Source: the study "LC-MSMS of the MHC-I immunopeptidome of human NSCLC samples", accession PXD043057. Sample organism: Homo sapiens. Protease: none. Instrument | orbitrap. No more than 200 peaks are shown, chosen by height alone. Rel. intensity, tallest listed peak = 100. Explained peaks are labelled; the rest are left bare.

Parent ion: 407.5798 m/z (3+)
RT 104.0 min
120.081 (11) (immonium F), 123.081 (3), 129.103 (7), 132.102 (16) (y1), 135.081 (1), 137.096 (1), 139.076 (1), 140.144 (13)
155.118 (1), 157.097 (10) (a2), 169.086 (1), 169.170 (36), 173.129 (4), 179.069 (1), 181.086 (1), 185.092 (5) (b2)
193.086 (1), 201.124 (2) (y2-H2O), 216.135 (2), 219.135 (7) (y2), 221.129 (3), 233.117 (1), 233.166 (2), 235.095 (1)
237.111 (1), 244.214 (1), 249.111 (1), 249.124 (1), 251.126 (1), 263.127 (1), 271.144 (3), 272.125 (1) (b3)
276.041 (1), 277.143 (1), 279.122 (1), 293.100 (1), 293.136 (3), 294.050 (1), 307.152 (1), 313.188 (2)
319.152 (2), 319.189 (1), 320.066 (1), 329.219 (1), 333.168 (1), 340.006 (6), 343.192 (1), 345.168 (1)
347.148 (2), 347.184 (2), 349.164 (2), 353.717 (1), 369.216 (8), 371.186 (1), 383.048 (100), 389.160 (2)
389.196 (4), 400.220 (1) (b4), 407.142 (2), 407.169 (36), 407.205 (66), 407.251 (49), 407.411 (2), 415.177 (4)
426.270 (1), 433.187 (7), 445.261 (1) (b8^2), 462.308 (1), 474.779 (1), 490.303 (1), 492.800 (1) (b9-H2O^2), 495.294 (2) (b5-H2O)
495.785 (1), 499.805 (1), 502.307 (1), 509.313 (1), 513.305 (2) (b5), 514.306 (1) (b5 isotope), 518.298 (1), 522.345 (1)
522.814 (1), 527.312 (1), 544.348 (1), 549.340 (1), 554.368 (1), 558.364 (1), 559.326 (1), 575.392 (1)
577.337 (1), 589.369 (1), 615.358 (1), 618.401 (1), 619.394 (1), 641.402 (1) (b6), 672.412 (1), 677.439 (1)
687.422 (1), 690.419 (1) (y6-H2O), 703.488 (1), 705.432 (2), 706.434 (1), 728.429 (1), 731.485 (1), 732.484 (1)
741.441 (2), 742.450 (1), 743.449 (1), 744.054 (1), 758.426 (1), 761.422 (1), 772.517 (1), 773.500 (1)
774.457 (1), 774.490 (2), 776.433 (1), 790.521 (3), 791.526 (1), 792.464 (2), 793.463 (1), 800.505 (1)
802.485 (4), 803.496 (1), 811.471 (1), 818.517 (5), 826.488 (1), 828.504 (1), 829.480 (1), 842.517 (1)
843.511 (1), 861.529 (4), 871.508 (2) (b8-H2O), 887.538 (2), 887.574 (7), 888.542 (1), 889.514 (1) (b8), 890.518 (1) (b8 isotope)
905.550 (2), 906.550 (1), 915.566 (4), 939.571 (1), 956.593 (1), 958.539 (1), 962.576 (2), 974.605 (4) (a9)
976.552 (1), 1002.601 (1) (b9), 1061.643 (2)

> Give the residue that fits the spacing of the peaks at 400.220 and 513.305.
The spacing of 113.085 matches leucine or isoleucine (L/I), whose residue mass is 113.084.

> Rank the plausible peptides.
SPSKIKTFLSL
Chance of being right: 99%

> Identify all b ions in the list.
b2, b3, b4, b5, b6, b8 and b9.

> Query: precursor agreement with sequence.
The theoretical value, m/z 407.5798, yields a relative error of 0.0 ppm.

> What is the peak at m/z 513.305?
m/z 513.305: b5, the first 5 residues (SPSKI), charge 1+.

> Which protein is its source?
Dol-P-Glc:Glc(2)Man(9)GlcNAc(2)-PP-Dol alpha-1,2-glucosyltransferase (ALG10, Q5BKT4), residues 308 to 318 (shared; other genes: 1).